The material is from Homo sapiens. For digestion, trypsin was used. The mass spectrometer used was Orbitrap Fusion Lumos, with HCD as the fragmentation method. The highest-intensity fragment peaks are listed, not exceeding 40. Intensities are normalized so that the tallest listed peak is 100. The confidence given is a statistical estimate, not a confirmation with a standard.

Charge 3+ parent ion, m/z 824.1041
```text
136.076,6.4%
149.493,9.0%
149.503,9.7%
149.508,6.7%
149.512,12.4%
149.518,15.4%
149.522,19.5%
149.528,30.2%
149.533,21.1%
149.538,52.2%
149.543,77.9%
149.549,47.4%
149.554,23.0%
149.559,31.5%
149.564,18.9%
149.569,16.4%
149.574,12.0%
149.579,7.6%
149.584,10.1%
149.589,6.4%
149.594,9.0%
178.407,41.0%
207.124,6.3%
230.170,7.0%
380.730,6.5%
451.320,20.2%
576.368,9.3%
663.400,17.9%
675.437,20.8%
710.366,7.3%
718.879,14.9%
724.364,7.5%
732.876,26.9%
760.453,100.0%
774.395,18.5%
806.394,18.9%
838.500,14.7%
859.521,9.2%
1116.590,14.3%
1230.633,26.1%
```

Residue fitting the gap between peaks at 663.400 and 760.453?
The spacing of 97.053 matches proline (P), whose residue mass is 97.053.

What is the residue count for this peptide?
16 residues.

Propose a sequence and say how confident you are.
(+304.21)-SIAVYYDNPHM(+15.99)VPPDK(+304.21) [high, 99%]

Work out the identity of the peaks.
760.453 = y4, 732.876 = b10^2, 1230.633 = b8, 675.437 = b4, 451.320 = y1, 806.394 = b11^2, 663.400 = y3, 838.500 = b5, 1116.590 = b7, 576.368 = b3, 859.521 = y5, 724.364 = b10-NH3^2, 380.730 = y4^2, 136.076 = Y immonium

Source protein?
Testis-expressed protein 264 (TEX264, Q9Y6I9), residues 76 to 91.